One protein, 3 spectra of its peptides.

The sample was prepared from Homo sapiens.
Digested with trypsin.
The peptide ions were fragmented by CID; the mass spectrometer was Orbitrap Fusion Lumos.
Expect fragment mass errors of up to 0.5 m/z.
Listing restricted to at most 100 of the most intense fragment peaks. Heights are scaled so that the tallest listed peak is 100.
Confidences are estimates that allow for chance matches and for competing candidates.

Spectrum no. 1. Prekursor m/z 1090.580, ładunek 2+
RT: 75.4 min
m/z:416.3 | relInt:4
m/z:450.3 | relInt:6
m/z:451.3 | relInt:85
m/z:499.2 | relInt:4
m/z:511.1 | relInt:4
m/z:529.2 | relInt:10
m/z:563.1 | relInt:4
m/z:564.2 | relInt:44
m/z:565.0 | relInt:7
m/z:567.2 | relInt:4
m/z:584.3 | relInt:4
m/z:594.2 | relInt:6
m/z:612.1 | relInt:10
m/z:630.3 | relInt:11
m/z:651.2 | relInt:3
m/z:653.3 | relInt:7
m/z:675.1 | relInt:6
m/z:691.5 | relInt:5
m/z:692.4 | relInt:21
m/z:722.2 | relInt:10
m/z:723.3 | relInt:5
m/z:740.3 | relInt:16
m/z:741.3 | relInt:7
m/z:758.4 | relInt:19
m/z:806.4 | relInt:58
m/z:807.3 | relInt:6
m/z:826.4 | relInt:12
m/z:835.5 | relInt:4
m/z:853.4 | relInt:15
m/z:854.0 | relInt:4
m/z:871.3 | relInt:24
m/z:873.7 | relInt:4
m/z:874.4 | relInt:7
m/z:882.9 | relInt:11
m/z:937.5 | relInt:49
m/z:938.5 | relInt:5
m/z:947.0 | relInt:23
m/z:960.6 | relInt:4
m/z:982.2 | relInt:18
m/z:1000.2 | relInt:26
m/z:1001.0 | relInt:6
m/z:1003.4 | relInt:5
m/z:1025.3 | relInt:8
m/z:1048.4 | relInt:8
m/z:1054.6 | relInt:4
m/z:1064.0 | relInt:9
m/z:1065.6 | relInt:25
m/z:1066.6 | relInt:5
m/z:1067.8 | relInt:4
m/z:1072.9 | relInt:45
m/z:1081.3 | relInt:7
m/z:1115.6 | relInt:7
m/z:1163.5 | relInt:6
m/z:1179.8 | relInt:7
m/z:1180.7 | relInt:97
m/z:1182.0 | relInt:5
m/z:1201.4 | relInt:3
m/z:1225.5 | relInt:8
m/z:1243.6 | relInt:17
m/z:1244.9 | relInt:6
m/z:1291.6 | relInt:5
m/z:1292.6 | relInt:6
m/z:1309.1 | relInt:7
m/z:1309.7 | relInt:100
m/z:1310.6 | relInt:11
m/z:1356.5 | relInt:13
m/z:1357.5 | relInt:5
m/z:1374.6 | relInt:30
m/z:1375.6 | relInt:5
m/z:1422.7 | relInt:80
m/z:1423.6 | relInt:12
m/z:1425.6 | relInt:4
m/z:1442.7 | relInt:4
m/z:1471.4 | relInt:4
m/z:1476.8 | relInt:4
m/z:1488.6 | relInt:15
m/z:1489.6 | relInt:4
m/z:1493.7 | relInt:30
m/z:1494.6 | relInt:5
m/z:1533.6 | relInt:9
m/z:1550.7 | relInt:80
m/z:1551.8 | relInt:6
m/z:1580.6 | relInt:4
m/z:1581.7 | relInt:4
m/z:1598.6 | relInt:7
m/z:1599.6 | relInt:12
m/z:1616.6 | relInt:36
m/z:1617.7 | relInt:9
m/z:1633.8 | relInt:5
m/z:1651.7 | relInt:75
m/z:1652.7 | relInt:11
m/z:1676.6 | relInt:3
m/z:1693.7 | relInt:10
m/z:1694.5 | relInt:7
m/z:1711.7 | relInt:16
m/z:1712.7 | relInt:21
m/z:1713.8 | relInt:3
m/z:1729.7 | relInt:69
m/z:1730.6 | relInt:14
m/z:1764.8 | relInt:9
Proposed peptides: {"SSIQITGALEDQMNQLK[+304.2071]": "high, 99%"}
Marked peaks: 416.3 [b4], 451.3 [y1], 511.1 [b5-H2O], 529.2 [b5], 564.2 [y2], 565.0 [y2 13C], 612.1 [b6-H2O], 630.3 [b6], 692.4 [y3], 740.3 [b8-H2O], 758.4 [b8], 806.4 [y4], 807.3 [y4 13C], 826.4 [y12++], 853.4 [b9-H2O], 871.3 [b9], 882.9 [y13++], 937.5 [y5], 938.5 [y5 13C], 947.0 [y14++], 982.2 [b10-H2O], 1000.2 [b10], 1048.4 [y6-NH3], 1065.6 [y6], 1066.6 [y6 13C], 1115.6 [b11], 1163.5 [y7-NH3], 1180.7 [y7], 1225.5 [b12-H2O], 1243.6 [b12], 1291.6 [y8-H2O], 1292.6 [y8-NH3], 1309.7 [y8], 1310.6 [y8 13C], 1356.5 [b13-H2O], 1374.6 [b13], 1375.6 [b13 13C], 1422.7 [y9], 1423.6 [y9 13C], 1476.8 [y10-NH3], 1488.6 [b14], 1489.6 [b14 13C], 1493.7 [y10], 1494.6 [y10 13C], 1550.7 [y11], 1551.8 [y11 13C], 1598.6 [b15-H2O], 1599.6 [b15-NH3], 1616.6 [b15], 1617.7 [b15 13C], 1633.8 [y12-H2O], 1651.7 [y12], 1652.7 [y12 13C], 1711.7 [b16-H2O], 1712.7 [b16-NH3], 1713.8 [b16-NH3 13C], 1729.7 [b16], 1730.6 [b16 13C], 1764.8 [y13]

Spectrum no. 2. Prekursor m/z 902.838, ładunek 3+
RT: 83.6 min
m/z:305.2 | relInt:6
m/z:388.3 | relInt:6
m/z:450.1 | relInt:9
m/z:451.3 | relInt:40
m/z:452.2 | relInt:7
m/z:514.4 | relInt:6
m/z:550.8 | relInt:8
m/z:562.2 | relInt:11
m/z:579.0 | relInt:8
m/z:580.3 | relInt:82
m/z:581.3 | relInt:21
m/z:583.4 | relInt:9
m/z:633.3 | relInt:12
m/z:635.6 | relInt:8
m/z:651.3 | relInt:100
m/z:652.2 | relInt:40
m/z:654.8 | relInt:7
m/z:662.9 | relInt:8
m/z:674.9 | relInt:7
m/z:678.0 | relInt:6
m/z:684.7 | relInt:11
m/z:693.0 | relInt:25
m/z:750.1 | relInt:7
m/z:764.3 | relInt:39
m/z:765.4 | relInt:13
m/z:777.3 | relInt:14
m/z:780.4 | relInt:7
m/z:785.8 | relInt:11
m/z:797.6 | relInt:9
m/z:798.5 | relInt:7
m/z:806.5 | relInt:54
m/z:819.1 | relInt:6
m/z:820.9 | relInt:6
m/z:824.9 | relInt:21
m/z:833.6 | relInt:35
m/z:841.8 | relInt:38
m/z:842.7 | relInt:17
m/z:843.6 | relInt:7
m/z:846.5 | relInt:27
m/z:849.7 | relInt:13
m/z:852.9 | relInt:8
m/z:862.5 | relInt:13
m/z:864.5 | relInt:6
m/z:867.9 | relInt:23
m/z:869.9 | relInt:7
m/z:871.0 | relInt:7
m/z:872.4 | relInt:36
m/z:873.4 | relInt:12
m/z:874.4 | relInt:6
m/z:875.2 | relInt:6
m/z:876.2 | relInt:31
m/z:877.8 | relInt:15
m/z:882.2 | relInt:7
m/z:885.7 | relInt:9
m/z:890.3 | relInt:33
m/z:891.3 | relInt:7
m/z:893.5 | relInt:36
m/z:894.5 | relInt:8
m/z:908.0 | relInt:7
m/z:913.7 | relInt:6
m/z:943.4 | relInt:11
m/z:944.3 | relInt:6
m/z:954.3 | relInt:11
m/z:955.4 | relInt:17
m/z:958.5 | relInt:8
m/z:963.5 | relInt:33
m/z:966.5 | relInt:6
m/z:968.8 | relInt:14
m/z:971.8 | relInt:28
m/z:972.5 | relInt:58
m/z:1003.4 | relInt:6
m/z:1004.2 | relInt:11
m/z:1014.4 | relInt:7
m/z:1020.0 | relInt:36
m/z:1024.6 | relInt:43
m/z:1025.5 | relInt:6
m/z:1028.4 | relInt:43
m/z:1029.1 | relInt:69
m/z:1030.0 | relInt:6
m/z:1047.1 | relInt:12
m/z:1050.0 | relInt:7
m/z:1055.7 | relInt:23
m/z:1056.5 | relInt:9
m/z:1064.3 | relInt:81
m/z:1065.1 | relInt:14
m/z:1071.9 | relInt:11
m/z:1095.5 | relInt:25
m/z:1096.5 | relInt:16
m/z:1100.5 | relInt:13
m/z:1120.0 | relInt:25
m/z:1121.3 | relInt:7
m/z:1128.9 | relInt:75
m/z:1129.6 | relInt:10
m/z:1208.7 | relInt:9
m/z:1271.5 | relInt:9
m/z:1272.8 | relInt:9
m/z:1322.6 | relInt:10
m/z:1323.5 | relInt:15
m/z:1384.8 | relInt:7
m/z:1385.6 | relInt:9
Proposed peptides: {"LNK[+304.2071]DDPIGNINLAMEIAEK[+304.2071]": "high, 99%"}
Marked peaks: 388.3 [b4++], 451.3 [y1], 452.2 [y1 13C], 550.8 [b7++], 562.2 [y2-H2O], 580.3 [y2], 581.3 [y2 13C], 633.3 [y3-H2O], 651.3 [y3], 652.2 [y3 13C], 693.0 [b10++], 750.1 [b11++], 764.3 [y4], 765.4 [y4 13C], 806.5 [b12++], 841.8 [b13++], 872.4 [b5-H2O], 890.3 [b5], 891.3 [b5 13C], 893.5 [y5], 894.5 [y5 13C], 966.5 [y15++], 1024.6 [y6], 1025.5 [y6 13C], 1029.1 [b16++], 1064.3 [b17++], 1095.5 [y7], 1096.5 [y7 13C], 1100.5 [b7], 1128.9 [b18++], 1208.7 [y8], 1271.5 [b9], 1322.6 [y9], 1384.8 [b10]

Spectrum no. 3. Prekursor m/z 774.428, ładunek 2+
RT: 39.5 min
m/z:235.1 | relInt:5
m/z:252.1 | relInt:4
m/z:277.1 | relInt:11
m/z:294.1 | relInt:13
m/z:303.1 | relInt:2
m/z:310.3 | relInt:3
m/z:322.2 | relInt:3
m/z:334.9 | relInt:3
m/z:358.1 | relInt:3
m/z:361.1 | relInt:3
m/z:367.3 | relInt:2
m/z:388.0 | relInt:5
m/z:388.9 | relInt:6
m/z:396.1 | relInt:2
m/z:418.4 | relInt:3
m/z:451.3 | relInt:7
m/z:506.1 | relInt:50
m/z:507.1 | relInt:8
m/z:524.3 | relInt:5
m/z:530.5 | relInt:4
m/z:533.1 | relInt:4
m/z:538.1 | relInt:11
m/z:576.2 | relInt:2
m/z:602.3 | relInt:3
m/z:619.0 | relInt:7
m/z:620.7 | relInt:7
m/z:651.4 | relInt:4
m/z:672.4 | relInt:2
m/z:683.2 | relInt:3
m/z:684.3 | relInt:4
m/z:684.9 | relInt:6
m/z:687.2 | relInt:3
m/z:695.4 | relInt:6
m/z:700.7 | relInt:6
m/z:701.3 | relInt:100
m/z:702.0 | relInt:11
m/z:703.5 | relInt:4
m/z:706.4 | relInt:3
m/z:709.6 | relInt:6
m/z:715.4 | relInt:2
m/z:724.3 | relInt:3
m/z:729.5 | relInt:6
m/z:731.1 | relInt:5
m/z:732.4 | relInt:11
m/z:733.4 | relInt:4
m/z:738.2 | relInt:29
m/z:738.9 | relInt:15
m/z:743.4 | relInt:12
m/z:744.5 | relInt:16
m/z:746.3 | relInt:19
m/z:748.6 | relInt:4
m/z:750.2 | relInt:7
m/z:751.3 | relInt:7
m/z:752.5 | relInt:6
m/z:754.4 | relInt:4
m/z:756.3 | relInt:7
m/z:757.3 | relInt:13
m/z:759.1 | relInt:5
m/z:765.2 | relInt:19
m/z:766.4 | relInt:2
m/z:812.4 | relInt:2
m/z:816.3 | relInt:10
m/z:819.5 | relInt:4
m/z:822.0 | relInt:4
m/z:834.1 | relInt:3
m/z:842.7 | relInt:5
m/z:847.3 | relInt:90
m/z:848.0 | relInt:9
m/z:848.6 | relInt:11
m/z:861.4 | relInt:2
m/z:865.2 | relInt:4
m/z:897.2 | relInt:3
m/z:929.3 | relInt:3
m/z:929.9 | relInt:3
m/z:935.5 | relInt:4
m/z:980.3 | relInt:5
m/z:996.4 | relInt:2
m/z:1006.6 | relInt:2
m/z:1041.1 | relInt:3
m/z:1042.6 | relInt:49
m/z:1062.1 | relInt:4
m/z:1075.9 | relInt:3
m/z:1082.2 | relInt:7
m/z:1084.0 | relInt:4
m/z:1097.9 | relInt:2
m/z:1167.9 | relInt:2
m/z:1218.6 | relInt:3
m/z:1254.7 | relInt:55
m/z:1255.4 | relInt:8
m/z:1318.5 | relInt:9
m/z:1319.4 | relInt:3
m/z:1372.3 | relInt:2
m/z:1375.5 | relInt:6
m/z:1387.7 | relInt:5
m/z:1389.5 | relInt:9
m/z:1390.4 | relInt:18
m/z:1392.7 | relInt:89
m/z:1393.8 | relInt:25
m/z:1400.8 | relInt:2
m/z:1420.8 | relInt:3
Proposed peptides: {"HRPDLIDYSK[+304.2071]": "high, 99%"}
Marked peaks: 277.1 [b2-NH3], 294.1 [b2], 451.3 [y1], 506.1 [b4], 507.1 [b4 13C], 602.3 [b5-NH3], 684.3 [y3-NH3], 701.3 [y3], 715.4 [b6-NH3], 732.4 [b6], 733.4 [b6 13C], 765.2 [p-H2O++], 816.3 [y4], 847.3 [b7], 1042.6 [y6], 1254.7 [y8], 1392.7 [y9-H2O], 1393.8 [y9-H2O 13C]

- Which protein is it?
  Alpha-actinin-2 (ACTN2, P35609).

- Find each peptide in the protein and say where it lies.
  HRPDLIDYSK (193-202), LNKDDPIGNINLAMEIAEK (203-221), SSIQITGALEDQMNQLK (663-679).

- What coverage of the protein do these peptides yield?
  46 of 894 amino acid residues (5%).